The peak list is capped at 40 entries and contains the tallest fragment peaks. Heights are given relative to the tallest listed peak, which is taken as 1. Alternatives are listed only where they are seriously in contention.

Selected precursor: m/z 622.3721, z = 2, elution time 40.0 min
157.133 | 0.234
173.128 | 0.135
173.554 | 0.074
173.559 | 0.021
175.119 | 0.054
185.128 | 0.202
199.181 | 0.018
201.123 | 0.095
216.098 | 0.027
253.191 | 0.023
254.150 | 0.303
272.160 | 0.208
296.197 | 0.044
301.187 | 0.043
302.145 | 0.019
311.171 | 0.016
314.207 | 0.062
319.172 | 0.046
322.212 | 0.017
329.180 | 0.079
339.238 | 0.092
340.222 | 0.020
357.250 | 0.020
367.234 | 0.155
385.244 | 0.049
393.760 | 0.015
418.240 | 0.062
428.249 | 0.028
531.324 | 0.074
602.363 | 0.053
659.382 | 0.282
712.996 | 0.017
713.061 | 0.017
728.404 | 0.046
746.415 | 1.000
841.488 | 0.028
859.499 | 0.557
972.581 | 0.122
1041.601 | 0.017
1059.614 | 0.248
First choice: ALSLISGALVSGR
Certainty: 99%
Could also be: none found
Molecular formula: C54H98N16O17; Calculated monoisotopic mass: 1242.7296 Da; Precursor error: +0.0 ppm; Cleavages seen: 10 of 12; Order not shown by the fragments: A1-L2, S11-G12
Assigned peaks:
157.133 | 0.234 "a2"
173.128 | 0.135 "int(LS-CO)"
173.554 | 0.074 "?"
173.559 | 0.021 "?"
175.119 | 0.054 "y1"
185.128 | 0.202 "b2"
199.181 | 0.018 "?"
201.123 | 0.095 "int(LS)"
216.098 | 0.027 "int(SGA)"
253.191 | 0.023 "?"
254.150 | 0.303 "b3-H2O"
272.160 | 0.208 "b3"
296.197 | 0.044 "int(LSL-H2O)"
301.187 | 0.043 "?"
302.145 | 0.019 "y3-NH3"
311.171 | 0.016 "?"
314.207 | 0.062 "int(LSL)"
319.172 | 0.046 "y3"
322.212 | 0.017 "?"
329.180 | 0.079 "int(ISGA)"
339.238 | 0.092 "?"
340.222 | 0.020 "?"
357.250 | 0.020 "a4"
367.234 | 0.155 "b4-H2O"
385.244 | 0.049 "b4"
393.760 | 0.015 "?"
418.240 | 0.062 "y4"
428.249 | 0.028 "?"
531.324 | 0.074 "y5"
602.363 | 0.053 "y6"
659.382 | 0.282 "y7"
712.996 | 0.017 "?"
713.061 | 0.017 "?"
728.404 | 0.046 "y8-H2O"
746.415 | 1.000 "y8"
841.488 | 0.028 "y9-H2O"
859.499 | 0.557 "y9"
972.581 | 0.122 "y10"
1041.601 | 0.017 "y11-H2O"
1059.614 | 0.248 "y11"

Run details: The digest was prepared with trypsin. Acquired on Orbitrap Fusion.